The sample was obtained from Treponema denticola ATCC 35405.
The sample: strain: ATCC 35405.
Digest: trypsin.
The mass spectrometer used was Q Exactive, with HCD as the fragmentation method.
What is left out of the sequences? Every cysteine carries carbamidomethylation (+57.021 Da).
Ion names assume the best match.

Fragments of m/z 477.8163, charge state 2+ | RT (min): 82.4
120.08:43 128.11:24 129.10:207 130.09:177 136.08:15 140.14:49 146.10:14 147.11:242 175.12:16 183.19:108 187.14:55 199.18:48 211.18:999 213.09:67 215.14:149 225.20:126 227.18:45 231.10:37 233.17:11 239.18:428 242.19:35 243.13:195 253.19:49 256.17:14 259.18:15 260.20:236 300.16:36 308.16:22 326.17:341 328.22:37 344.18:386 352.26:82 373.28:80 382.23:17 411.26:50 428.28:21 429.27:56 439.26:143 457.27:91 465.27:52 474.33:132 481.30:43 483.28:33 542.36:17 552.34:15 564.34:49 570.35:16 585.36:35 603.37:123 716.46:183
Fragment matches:
147.11 y1 +K
260.20 y2 +L
373.28 y3 +L
474.33 y4 +T
603.37 y5 +E
716.46 y6 +I
239.18 b2 +[Delta:H(2)C(2)]-VL
352.26 b3 +I
481.30 b4 +E
129.10 y1-H2O
130.09 y1-NH3
242.19 y2-H2O
585.36 y5-H2O
564.34 b5-H2O
211.18 a2
187.14 int(TL-CO)
199.18 int(LI-CO)
213.09 int(ET-H2O)
215.14 int(TL)
227.18 int(LI)
231.10 int(ET)
243.13 int(IE)
326.17 int(IET-H2O)
328.22 int(TLL)
344.18 int(IET)
457.27 int(LIET)
Shortlist:
1) [Delta:H(2)C(2)]-VLIETLLK (fairly confident)
PTMs: an acetaldehyde adduct on the N-terminus
Calculated monoisotopic mass: 953.6161 Da
Mass error: +2.0 ppm
Share of listed intensity explained: 82%
Backbone bonds with an ion: 6 of 7
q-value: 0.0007
From protein: Trigger factor (tig, Q73M39)
Organism: Treponema denticola
Measured neutral mass: 953.618 Da